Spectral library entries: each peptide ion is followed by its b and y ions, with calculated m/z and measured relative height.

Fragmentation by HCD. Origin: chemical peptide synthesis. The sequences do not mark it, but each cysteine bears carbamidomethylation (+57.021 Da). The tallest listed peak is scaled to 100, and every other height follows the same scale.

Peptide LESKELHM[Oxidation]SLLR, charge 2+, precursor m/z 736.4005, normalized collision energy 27
m=175.1190 h=17 <y1>
m=243.1339 h=11 <b2>
m=288.2030 h=6 <y2>
m=330.1660 h=5 <b3>
m=401.2871 h=3 <y3>
m=458.2609 h=10 <b4>
m=488.3191 h=9 <y4>
m=507.7737 h=3 <y8 2+>
m=571.8212 h=13 <y9 2+>
m=587.3035 h=15 <b5>
m=615.3372 h=100 <y10 2+>
m=635.3545 h=15 <y5>
m=679.8585 h=17 <y11 2+>
m=700.3876 h=17 <b6>
m=772.4134 h=34 <y6>
m=837.4465 h=12 <b7>
m=885.4975 h=22 <y7>
m=984.4819 h=4 <b8>
m=1014.5401 h=27 <y8>
m=1142.6350 h=3 <y9>
m=1184.5980 h=3 <b10>
m=1229.6671 h=10 <y10>
m=1297.6820 h=3 <b11>

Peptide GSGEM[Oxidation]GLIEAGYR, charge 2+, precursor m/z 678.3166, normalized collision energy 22
m=175.1190 h=11 <y1>
m=202.0822 h=9 <b3>
m=331.1248 h=16 <b4>
m=395.2037 h=38 <y3>
m=466.2408 h=36 <y4>
m=478.1602 h=22 <b5>
m=513.2579 h=22 <y9 2+>
m=577.7792 h=16 <y10 2+>
m=595.2834 h=80 <y5>
m=606.2899 h=20 <y11 2+>
m=648.2657 h=27 <b7>
m=649.8059 h=29 <y12 2+>
m=708.3675 h=100 <y6>
m=761.3498 h=22 <b8>
m=821.4516 h=9 <y7>
m=878.4730 h=64 <y8>
m=890.3924 h=9 <b9>
m=961.4295 h=13 <b10>
m=1025.5084 h=33 <y9>

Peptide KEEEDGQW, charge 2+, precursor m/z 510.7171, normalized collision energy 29
m=205.0972 h=100 <y1>
m=258.1448 h=7 <b2>
m=316.1321 h=31 <b5 2+>
m=333.1557 h=3 <y2>
m=344.6429 h=3 <b6 2+>
m=387.1874 h=14 <b3>
m=505.2041 h=3 <y4>
m=516.2300 h=16 <b4>
m=631.2570 h=31 <b5>
m=688.2784 h=23 <b6>
m=763.2893 h=3 <y6>
m=816.3370 h=95 <b7>

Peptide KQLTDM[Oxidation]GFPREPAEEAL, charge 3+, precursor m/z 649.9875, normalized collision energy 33
m=132.1019 h=100 <y1>
m=203.1390 h=50 <y2>
m=257.1608 h=10 <b2>
m=367.1811 h=7 <b6 2+>
m=370.2449 h=12 <b3>
m=395.6918 h=2 <b7 2+>
m=469.2260 h=12 <b8 2+>
m=471.2926 h=3 <b4>
m=586.3195 h=16 <b5>
m=660.3243 h=12 <b11 2+>
m=708.8506 h=2 <b12 2+>
m=733.3549 h=2 <b6>
m=744.3692 h=22 <b13 2+>
m=790.3763 h=10 <b7>
m=808.8905 h=41 <b14 2+>
m=873.4118 h=38 <b15 2+>
m=908.9304 h=7 <b16 2+>
m=910.4302 h=19 <y16 2+>
m=937.4448 h=7 <b8>
m=1011.5106 h=5 <y9>

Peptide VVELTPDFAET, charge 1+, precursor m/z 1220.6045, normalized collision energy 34
m=199.1441 h=75 <b2>
m=249.1081 h=6 <y2>
m=320.1452 h=3 <y3>
m=328.1867 h=100 <b3>
m=441.2708 h=19 <b4>
m=467.2137 h=6 <y4>
m=542.3184 h=13 <b5>
m=679.2933 h=42 <y6>
m=780.3410 h=6 <y7>

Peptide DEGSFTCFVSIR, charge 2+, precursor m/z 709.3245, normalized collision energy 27
m=175.1190 h=17 <y1>
m=245.0768 h=58 <b2>
m=288.2030 h=9 <y2>
m=302.0983 h=35 <b3>
m=375.2350 h=73 <y3>
m=389.1303 h=27 <b4>
m=391.2049 h=2 <y6 2+>
m=441.7287 h=6 <y7 2+>
m=474.3035 h=26 <y4>
m=515.2629 h=8 <y8 2+>
m=536.1987 h=5 <b5>
m=558.7789 h=2 <y9 2+>
m=587.2897 h=5 <y10 2+>
m=621.3719 h=35 <y5>
m=637.2464 h=5 <b6>
m=651.8110 h=1 <y11 2+>
m=781.4025 h=65 <y6>
m=797.2770 h=2 <b7>
m=882.4502 h=100 <y7>
m=944.3455 h=3 <b8>
m=1029.5186 h=58 <y8>
m=1043.4138 h=4 <b9>
m=1116.5507 h=17 <y9>
m=1173.5721 h=41 <y10>

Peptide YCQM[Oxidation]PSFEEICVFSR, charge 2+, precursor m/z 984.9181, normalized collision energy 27
m=175.1190 h=2 <y1>
m=262.1510 h=4 <y2>
m=324.1013 h=14 <b2>
m=409.2194 h=10 <y3>
m=452.1598 h=23 <b3>
m=508.2878 h=2 <y4>
m=599.1953 h=26 <b4>
m=668.3185 h=13 <y5>
m=685.8241 h=6 <y11 2+>
m=781.4025 h=6 <y6>
m=823.3711 h=6 <y13 2+>
m=903.3864 h=2 <y14 2+>
m=910.4451 h=10 <y7>
m=1039.4877 h=10 <y8>
m=1186.5562 h=3 <y9>
m=1273.5881 h=6 <y10>
m=1370.6409 h=100 <y11>
m=1517.6763 h=12 <y12>

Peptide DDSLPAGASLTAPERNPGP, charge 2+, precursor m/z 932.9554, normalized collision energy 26
m=116.0706 h=3 <y1>
m=173.0921 h=2 <y2>
m=231.0612 h=3 <b2>
m=270.1448 h=25 <y3>
m=318.0932 h=19 <b3>
m=384.1878 h=5 <y4>
m=431.1772 h=6 <b4>
m=528.2300 h=2 <b5>
m=540.2889 h=5 <y5>
m=599.2672 h=3 <b6>
m=656.2886 h=2 <b7>
m=669.3441 h=6 <y14 2+>
m=717.8704 h=100 <y15 2+>
m=727.3257 h=8 <b8>
m=766.3842 h=61 <y7>
m=774.4125 h=5 <y16 2+>
m=798.3867 h=2 <b16 2+>
m=814.3577 h=3 <b9>
m=817.9285 h=1 <y17 2+>
m=837.4213 h=22 <y8>
m=875.4238 h=4 <b18 2+>
m=927.4418 h=3 <b10>
m=938.4690 h=25 <y9>
m=1028.4895 h=3 <b11>
m=1051.5531 h=8 <y10>
m=1099.5266 h=4 <b12>
m=1138.5851 h=17 <y11>
m=1209.6222 h=4 <y12>
m=1266.6437 h=8 <y13>
m=1337.6808 h=3 <y14>
m=1434.7335 h=15 <y15>
m=1595.7660 h=2 <b16>

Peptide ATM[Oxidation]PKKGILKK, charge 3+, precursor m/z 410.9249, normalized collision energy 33
m=147.1128 h=100 <y1>
m=173.0921 h=33 <b2>
m=275.2078 h=35 <y2>
m=388.2918 h=18 <y3>
m=407.7973 h=17 <y7 2+>
m=456.3237 h=90 <y8 2+>
m=501.3759 h=12 <y4>
m=529.8414 h=45 <y9 2+>
m=558.3973 h=47 <y5>
m=580.3652 h=26 <y10 2+>
m=686.4923 h=39 <y6>
m=814.5873 h=21 <y7>
m=911.6401 h=47 <y8>